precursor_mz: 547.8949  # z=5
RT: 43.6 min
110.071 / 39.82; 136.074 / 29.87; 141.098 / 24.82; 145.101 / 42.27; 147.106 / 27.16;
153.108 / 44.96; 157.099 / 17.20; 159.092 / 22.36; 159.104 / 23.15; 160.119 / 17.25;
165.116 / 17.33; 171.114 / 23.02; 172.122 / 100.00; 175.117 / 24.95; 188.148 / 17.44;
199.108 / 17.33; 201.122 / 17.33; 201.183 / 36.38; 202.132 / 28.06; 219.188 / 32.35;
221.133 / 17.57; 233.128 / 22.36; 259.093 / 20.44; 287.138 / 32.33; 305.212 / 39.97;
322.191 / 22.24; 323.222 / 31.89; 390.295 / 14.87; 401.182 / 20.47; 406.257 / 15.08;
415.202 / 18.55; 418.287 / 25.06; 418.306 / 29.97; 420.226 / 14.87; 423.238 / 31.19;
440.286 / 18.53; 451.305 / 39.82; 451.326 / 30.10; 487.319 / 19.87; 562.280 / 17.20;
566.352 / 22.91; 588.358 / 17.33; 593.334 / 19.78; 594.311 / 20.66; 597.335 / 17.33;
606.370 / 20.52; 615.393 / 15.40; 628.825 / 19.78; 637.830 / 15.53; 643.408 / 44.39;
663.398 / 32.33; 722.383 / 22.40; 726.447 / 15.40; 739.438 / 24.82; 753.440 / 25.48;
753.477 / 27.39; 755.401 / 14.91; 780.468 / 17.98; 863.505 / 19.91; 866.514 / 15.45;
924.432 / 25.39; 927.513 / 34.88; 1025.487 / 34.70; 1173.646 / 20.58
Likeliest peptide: [iTRAQ8plex]-IGPAHM[Oxidation]PYSLLLPTSDEGLTFR
Probability: 99%
Modified residues: an iTRAQ 8-plex tag on the N-terminus and oxidation on M6 | Molecular formula: C117[13C]7H195N30[15N]O36S | Calculated monoisotopic mass: 2734.4307 Da | Observed mass: 2734.438 Da | Stretches of unproven order: I1-A4, P7-Y8, L10-P13, S15-D16, G18-L19
Fragment ions:
| m/z | ion |
|---|---|
| 175.117 | y(1) |
| 322.191 | y(2) |
| 423.238 | y(3) |
| 593.334 | y(5) |
| 722.383 | y(6) |
| 924.432 | y(8) |
| 1025.487 | y(9) |
| 643.408 | b(4) |
| 780.468 | b(5) |
| 927.513 | b(6) |
| 594.311 | b(8)++ |
| 637.830 | b(9)++ |
| 863.505 | b(6)-CH4SO |
| 628.825 | b(9)-H2O++ |
| 390.295 | a(1) |
| 110.071 | imm. H |
| 136.074 | imm. Y |
| 305.212 | whole tag |

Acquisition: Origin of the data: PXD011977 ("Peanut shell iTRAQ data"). Sample from Arachis hypogaea. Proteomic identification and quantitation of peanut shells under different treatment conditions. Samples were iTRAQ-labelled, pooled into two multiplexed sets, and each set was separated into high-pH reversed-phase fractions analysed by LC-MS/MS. The sample: run type: fraction series; material: shell; extract: high-pH reversed-phase peptide fraction; itraq channels: mixed treatment conditions. Digested with trypsin. MS/MS acquired on TripleTOF 5600.